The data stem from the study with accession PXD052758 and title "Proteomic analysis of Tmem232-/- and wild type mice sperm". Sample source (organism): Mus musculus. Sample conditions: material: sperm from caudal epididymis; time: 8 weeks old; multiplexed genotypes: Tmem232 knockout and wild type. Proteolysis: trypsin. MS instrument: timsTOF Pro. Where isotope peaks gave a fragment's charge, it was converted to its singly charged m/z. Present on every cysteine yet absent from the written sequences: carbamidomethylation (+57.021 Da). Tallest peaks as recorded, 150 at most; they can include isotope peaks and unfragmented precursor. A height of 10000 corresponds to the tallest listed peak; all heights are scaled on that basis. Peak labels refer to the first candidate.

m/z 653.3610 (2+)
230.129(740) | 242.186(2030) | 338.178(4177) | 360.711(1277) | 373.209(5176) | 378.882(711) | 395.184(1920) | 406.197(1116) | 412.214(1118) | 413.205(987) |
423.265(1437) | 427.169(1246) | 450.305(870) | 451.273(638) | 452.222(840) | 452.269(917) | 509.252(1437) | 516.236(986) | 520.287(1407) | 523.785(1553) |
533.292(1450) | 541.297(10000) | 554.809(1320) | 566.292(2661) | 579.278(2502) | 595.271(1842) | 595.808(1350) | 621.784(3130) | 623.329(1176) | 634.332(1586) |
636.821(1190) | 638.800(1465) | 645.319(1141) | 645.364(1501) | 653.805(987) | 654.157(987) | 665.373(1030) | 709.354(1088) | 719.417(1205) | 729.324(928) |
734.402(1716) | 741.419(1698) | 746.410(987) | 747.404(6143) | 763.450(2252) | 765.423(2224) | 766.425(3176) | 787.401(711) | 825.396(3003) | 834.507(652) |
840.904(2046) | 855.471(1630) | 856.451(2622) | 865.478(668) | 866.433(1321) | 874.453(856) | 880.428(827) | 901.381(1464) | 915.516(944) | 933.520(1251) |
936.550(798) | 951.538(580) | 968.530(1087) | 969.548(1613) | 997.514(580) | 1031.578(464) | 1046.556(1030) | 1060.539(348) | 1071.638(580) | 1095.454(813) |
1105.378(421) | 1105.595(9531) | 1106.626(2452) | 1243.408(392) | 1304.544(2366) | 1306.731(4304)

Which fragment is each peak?
373.209 → y3+ +PEK
541.297 → y5+ +PA
741.419 → y7+ +SI
855.471 → y8+ +N
968.530 → y9+ +I
1105.595 → y10+ +H
338.178 → b3+ +TVH
451.273 → b4+ +I
765.423 → b7+ +NSI
933.520 → b9+ +PA
634.332 → b6-H2O+
747.404 → b7-H2O+
915.516 → b9-H2O+
452.222 → int(HINS)

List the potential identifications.
TVHINSIPAPEK
Confidence in the match: 99%

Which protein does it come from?
Synaptopodin-2 (Synpo2, Q91YE8), residues 232 to 243.

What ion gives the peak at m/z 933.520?
The peak at m/z 933.520 is assigned to b9+, which represents the first 9 residues (TVHINSIPA), charge 1+.